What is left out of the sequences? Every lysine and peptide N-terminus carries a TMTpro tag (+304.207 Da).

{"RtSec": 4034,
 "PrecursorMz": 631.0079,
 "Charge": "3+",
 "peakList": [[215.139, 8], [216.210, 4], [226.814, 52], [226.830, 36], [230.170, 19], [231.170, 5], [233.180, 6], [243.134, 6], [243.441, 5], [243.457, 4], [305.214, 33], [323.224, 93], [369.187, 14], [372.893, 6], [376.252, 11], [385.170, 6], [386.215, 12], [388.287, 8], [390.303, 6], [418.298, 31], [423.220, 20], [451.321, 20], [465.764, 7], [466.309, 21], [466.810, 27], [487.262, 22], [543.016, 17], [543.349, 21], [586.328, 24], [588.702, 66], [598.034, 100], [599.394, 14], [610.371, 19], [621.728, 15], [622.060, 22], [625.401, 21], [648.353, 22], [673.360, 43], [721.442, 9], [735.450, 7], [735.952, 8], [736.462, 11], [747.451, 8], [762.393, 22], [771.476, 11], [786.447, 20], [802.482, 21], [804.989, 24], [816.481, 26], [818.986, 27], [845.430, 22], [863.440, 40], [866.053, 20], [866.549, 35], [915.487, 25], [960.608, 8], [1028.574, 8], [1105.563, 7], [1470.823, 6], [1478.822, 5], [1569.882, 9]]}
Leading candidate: LDDNTIEISVTPNR (99%)
Monoisotopic mass: 1890.0019 Da
Precursor error: -0.0 ppm
Explained intensity: 28%
Cleavages seen: 10 of 13
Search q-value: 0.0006
Observed mass: 1890.002 Da
Order taken from the database: P12-R14
Assigned peaks: tag ion = 305.21; y3-NH3 = 369.19; y3 = 386.22; a1 = 390.30; b1 = 418.30; y4 = 487.26; y5 = 586.33; b3 = 648.35; y6 = 673.36; b4 = 762.39; y7 = 786.45; b5-H2O = 845.43; b5 = 863.44; y8 = 915.49; y9 = 1028.57; b7 = 1105.56

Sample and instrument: Enzymatic digestion was performed using trypsin. Mass spectrometer: Orbitrap Fusion Lumos.